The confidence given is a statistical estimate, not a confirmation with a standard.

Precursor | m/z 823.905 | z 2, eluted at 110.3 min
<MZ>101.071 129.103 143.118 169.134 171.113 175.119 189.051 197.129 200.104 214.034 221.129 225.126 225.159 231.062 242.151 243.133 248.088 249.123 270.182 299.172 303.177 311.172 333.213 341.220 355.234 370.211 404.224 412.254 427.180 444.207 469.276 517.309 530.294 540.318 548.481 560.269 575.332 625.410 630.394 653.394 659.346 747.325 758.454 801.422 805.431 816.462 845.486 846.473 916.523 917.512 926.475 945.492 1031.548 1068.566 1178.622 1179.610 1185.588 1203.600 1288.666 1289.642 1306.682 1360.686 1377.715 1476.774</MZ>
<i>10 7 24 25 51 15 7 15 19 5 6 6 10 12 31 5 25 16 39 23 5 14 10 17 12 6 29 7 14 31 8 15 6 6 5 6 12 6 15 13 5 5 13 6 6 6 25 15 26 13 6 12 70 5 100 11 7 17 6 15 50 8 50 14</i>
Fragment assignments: Imm-Q (101.071); b2-NH3 (225.126); y2-NH3 (231.062); b2 (242.151); y2 (248.088); b3 (355.234); b4 (412.254); y4-NH3 (427.180); y4 (444.207); b5 (540.318); b6 (653.394); b7 (816.462); a8 (917.512); b8 (945.492); b11-H2O (1185.588); b11 (1203.600)
Match: LQLGQLYESGNPVND
Estimated confidence: very strong, 99%
Not ruled out: nothing close
Modifications: none
Chemical formula: C71H111N19O26
Monoisotopic mass: 1645.7948 Da
Explained intensity: 21%
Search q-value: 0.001
Protein match: Cytochrome b-c1 complex subunit 1, mitochondrial (COR1, P07256)
Organism: Saccharomyces cerevisiae
Neutral mass: 1645.795 Da

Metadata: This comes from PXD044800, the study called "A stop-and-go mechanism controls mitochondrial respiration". Sample species: Saccharomyces cerevisiae. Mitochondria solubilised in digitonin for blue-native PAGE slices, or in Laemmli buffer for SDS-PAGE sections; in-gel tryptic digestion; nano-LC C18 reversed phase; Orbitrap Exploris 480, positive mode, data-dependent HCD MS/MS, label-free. Sample details: material: mitochondria. Proteolysis was carried out with trypsin. The data come from Orbitrap Exploris 480.